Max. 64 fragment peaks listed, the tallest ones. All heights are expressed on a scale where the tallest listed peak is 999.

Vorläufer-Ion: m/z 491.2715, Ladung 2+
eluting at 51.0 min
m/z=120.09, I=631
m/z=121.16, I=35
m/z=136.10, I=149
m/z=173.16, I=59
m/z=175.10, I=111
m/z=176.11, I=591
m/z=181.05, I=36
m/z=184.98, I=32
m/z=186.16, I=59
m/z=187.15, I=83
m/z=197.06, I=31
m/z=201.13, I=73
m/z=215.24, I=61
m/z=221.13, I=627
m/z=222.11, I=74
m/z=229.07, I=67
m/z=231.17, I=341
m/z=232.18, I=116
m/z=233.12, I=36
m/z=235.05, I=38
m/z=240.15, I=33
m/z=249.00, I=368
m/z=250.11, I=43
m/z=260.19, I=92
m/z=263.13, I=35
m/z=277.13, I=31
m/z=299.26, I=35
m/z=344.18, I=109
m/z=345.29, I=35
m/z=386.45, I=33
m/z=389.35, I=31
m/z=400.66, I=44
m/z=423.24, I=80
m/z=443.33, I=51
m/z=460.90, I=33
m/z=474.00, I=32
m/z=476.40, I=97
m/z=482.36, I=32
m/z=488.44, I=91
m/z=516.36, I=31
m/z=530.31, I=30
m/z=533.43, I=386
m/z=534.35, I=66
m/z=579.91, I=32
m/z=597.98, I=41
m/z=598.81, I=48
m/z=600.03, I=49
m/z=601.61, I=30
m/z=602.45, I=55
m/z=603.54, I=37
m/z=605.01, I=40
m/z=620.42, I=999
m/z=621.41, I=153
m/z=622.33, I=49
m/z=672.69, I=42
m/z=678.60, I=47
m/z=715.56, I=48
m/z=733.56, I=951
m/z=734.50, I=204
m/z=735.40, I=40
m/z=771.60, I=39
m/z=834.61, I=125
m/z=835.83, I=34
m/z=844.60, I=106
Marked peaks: y1+ +R (175.10) | y3+ +LT (389.35) | y4+ +S (476.40) | y5+ +G (533.43) | y6+ +S (620.42) | y7+ +L (733.56) | y8+ +T (834.61) | y5-NH3+ (516.36) | y6-H2O+ (602.45) | y7-H2O+ (715.56) | b2-H2O+ (231.17) | b3-H2O+ (344.18) | b5-H2O+ (488.44) | a2+ (221.13) | y5+ M+1 (534.35) | y6+ M+1 (621.41) | y7+ M+1 (734.50)
First choice: FTLSGSLTR
Confidence: high
Next best: nothing close
Modifications: none
Chemical formula: C43H72N12O14
Explained intensity: 54%
Organism: Methylorubrum extorquens
Precursor neutral mass: 980.528 Da
Order not shown by the fragments: L7-T8

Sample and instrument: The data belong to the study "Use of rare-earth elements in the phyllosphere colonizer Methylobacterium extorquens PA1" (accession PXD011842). The sample under study is from Methylorubrum extorquens PA1. Protease for the digest: trypsin. Mass spectrometer: Orbitrap Fusion. Fragmentation method: HCD. MS2 resolution: low (0.5 m/z tolerance).